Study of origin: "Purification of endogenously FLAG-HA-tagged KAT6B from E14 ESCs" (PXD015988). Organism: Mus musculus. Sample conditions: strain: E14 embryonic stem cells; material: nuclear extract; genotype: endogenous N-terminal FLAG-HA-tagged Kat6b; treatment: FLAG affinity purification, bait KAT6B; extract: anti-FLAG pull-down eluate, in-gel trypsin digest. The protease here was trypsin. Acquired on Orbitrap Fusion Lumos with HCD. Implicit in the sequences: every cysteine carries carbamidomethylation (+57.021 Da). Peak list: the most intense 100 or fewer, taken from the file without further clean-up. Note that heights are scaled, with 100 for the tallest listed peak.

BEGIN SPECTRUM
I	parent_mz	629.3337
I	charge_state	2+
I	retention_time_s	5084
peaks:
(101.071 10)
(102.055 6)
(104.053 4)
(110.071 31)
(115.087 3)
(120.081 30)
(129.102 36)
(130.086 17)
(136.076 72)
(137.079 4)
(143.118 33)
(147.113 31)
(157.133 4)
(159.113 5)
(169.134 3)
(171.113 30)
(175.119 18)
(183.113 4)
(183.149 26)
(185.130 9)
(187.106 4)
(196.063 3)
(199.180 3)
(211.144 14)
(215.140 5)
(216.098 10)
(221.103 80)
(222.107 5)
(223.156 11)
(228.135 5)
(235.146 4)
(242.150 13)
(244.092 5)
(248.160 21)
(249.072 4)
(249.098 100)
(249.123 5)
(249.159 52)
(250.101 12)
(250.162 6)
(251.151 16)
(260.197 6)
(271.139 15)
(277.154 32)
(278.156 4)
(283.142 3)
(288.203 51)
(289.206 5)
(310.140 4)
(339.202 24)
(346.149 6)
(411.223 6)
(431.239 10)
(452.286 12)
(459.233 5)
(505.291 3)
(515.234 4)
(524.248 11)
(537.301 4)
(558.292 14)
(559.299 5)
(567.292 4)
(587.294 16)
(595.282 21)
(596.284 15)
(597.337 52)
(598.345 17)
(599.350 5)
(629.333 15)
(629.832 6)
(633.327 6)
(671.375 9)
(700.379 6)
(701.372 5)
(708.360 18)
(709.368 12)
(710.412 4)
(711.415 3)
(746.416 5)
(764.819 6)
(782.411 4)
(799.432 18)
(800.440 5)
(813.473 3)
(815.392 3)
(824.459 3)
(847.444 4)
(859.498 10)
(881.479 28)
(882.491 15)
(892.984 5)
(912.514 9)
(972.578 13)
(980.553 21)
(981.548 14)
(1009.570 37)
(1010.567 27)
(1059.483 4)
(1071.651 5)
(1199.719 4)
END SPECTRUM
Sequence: [Gln->pyro-Glu]-QHPIQIFYTK - 99%
Modified residues: cyclisation to pyroglutamate on the N-terminus | Formula: C61H88N14O15 | Theoretical neutral mass: 1256.6554 Da | Mass error: -2.0 ppm | Matched intensity: 48% | Bond coverage: 8 of 9 | Organism: Mus musculus | Measured neutral mass: 1256.653 Da
Peak labels:
147.113,y1
248.160,y2
411.223,y3
558.292,y4
671.375,y5
799.432,y6
912.514,y7
1009.570,y8
505.291,y8 2+
249.098,b2
346.149,b3
459.233,b4
587.294,b5
700.379,b6
847.444,b7
129.102,y1-H2O
130.086,y1-NH3
782.411,y6-NH3
221.103,a2
431.239,a4
559.299,a5
629.333,prec 2+
339.202,int. PIQ
452.286,int. PIQI
599.350,int. PIQIF
101.071,Q immonium
110.071,H immonium
120.081,F immonium
136.076,Y immonium
137.079,Y immonium M+1
222.107,a2 M+1
250.101,b2 M+1
629.832,prec 2+ M+1
800.440,y6 M+1
1010.567,y8 M+1